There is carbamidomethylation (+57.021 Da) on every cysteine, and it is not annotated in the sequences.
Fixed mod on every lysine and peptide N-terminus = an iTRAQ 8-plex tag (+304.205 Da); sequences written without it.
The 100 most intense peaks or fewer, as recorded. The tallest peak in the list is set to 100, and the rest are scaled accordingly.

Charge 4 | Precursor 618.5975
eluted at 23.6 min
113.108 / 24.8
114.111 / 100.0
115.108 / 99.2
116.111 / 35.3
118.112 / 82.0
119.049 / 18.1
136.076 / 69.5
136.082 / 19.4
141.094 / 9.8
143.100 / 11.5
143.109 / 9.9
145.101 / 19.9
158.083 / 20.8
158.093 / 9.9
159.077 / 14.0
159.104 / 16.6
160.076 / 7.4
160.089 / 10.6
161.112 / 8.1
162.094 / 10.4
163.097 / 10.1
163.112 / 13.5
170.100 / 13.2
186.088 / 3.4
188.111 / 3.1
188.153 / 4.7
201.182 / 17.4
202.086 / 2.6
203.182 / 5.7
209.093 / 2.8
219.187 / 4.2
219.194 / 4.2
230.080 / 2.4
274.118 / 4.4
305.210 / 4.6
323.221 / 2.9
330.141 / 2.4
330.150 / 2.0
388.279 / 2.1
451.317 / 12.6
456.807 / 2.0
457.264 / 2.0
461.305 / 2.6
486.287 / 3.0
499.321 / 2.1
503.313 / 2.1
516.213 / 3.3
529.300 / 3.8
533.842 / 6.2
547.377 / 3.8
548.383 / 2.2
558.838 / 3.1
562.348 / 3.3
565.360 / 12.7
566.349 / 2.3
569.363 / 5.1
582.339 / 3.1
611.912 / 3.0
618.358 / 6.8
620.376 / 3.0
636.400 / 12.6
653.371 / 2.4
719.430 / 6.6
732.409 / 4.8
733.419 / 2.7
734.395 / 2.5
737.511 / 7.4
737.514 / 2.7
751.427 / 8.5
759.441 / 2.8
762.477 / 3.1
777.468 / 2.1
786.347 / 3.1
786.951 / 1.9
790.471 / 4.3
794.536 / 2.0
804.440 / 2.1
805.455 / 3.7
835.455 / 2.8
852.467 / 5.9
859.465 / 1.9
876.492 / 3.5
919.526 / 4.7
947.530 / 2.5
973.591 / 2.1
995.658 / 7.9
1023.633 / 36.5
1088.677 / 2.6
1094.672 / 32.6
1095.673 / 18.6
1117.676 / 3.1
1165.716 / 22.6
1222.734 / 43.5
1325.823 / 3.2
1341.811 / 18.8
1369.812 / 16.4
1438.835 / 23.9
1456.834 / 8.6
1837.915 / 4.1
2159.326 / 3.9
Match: KTGQAAGFSYTDANK - almost certain, 99%
Mass error: +1.0 ppm | Matched intensity: 64% | Bond coverage: 12 of 14 | Protein's organism: Mus musculus | Stretches of unproven order: T2-Q4
Interpreted peaks:
- y1, 451.317
- y2, 565.360
- y3, 636.400
- y4, 751.427
- y5, 852.467
- b1, 737.514
- b4, 1023.633
- b5, 1094.672
- b6, 1165.716
- b7, 1222.734
- b8, 1369.812
- b9, 1456.834
- y4-17, 734.395
- y5-17, 835.455
- b4-18^2, 503.313
- b9-18, 1438.835
- a8, 1341.811
- internal GQ-28, 158.093
- internal TG, 159.077
- internal GQ, 186.088
- immonium Y, 136.076
- cleaved tag, 305.210
- tag reporter, 113.108
- tag reporter, 114.111
- tag reporter, 115.108
- tag reporter, 116.111
- tag reporter, 118.112
- b5 13C, 1095.673

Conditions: Sample: Mus musculus. Recorded for this sample: genotype: wild type; material: skeletal muscle; extract: bead-bound proteins from SOD1 pull-down. The digest was prepared with trypsin. Acquisition was done on 5800 TOF/TOF.